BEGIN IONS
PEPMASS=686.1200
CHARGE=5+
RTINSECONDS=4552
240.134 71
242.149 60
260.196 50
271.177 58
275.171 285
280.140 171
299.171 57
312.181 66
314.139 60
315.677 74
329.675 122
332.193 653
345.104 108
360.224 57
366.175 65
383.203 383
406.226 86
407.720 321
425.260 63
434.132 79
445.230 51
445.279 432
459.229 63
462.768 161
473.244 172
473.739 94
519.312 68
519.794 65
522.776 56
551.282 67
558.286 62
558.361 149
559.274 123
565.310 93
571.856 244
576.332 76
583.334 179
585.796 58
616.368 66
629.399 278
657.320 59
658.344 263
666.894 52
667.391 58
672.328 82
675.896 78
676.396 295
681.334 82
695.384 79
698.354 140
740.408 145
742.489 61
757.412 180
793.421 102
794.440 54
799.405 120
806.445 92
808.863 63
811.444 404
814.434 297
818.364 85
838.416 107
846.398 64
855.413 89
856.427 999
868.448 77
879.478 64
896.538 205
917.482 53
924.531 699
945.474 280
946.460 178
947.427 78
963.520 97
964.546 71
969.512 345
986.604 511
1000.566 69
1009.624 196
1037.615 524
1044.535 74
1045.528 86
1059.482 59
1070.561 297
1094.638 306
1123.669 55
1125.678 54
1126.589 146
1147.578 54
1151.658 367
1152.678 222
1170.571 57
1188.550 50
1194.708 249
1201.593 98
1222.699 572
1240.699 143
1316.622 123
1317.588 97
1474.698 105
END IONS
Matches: {"HGHLNVVGMVGSIDNDFC(cam)GTDMTIGTDSALHR": "high, 99%"}
Modifications: carbamidomethylation on C18 | Precursor mass error: +2.5 ppm | Matched intensity: 33% | Bonds covered: 19 of 31 | Measured neutral mass: 3425.564 Da
Peak identities:
280.14: b5++
312.18: y2
314.14: b3-H2O
329.68: b6++
345.10: int DND
407.72: b8++
425.26: y3
434.13: int C(cam)GTD
445.23: b4
473.24: b9++
522.78: b10++
551.28: b11++
559.27: b5
583.33: y5
585.80: b12-H2O++
658.34: b6
681.33: y6-NH3
698.35: y6
757.41: b7
799.41: y7
808.86: y15-H2O++
814.43: b8
838.42: y8-H2O
856.43: y8
917.48: a9
945.47: b9
969.51: y9
1044.54: b10
1070.56: y10
1170.57: b12-H2O
1201.59: y11
1316.62: y12
1474.70: y14

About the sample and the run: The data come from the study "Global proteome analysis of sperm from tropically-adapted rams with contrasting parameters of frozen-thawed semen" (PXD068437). organism=Ovis aries. Sample conditions: strain: hair sheep. Proteolytic enzyme: trypsin. The data come from Q Exactive Plus.